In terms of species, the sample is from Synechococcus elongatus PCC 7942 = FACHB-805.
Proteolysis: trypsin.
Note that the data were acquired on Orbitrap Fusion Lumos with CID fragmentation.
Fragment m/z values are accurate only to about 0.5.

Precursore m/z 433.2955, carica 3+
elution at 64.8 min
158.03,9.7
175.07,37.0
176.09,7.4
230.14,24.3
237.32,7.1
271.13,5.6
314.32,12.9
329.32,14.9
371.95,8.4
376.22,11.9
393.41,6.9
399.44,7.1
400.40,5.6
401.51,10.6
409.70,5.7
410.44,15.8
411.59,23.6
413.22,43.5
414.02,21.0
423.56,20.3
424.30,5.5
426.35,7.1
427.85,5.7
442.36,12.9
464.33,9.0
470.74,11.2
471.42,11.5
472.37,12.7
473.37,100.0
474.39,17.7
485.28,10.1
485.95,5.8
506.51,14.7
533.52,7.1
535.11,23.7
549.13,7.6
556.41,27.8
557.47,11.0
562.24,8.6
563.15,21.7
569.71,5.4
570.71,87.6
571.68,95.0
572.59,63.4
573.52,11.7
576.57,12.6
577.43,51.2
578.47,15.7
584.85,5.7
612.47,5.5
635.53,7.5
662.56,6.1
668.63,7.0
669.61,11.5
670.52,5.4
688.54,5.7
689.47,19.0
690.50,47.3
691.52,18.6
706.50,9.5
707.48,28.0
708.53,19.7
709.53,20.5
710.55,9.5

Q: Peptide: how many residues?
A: Peptide length = 7 residues.

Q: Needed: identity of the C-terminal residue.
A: Lysine [K].

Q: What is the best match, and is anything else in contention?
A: [+229.1629]-VLNLRPK[+229.1629] 99%

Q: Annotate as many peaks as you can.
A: 237.32 = y2++ | 329.32 = b1+ | 371.95 = y4++ | 376.22 = y1+ | 413.22 = b5++ | 424.30 = b2-H2O+ | 442.36 = b2+ | 473.37 = y2+ | 474.39 = y2+ isotope | 485.28 = y6++ | 556.41 = b3+ | 557.47 = b3+ isotope | 612.47 = y3-NH3+ | 669.61 = b4+ | 670.52 = b4+ isotope

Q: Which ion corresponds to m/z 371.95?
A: m/z 371.95 = y4++; the last 4 residues (LRPK), charge 2+.

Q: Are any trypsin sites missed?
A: None were missed.

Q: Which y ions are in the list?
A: y1, y2, y4 and y6.